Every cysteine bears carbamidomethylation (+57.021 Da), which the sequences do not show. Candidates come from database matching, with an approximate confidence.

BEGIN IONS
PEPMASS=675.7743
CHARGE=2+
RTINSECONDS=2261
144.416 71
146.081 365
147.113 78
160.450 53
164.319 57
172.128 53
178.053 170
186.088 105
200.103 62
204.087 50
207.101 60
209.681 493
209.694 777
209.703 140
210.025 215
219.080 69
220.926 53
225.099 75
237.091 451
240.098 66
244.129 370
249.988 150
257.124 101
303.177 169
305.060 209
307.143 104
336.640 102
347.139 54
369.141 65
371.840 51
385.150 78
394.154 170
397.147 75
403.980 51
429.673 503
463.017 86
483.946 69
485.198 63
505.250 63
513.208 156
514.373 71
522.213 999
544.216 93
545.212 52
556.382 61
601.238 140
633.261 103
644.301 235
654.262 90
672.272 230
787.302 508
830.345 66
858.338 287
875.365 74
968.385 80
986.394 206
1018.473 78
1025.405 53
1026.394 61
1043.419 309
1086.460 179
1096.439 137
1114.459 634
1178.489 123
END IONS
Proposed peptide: HSGDFGADAQGAMS
Assignment confidence: almost certain, 99%
Next best: none
Monoisotopic mass: 1349.5306 Da
Precursor mass error: +2.5 ppm
Intensity explained: 55%
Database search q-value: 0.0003
Organism: Mus musculus
Neutral mass: 1349.534 Da
Termini: one end was not made by the enzyme
Order taken from the database: H1-S2, G3-D4, M13-S14
Peak labels: 186.088 -> int(QG), 200.103 -> int(AQ), 219.080 -> y2-H2O, 225.099 -> b2, 237.091 -> y2, 257.124 -> int(AQG), 336.640 -> b7 2+, 347.139 -> y4-H2O, 385.150 -> b8-H2O 2+, 394.154 -> b8 2+, 397.147 -> b4, 429.673 -> b9 2+, 513.208 -> b11-H2O 2+, 522.213 -> b11 2+, 544.216 -> b5, 601.238 -> b6, 654.262 -> b7-H2O, 672.272 -> b7, 787.302 -> b8, 830.345 -> a9, 858.338 -> b9, 968.385 -> b10-H2O, 986.394 -> b10, 1025.405 -> b11-H2O, 1026.394 -> b11-NH3, 1043.419 -> b11, 1086.460 -> a12, 1096.439 -> b12-H2O, 1114.459 -> b12

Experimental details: Source organism: Mus musculus. Recorded for this sample: material: cerebrospinal fluid. Cleavage enzyme: trypsin. The mass spectrometer used was Q Exactive HF, with HCD as the fragmentation method.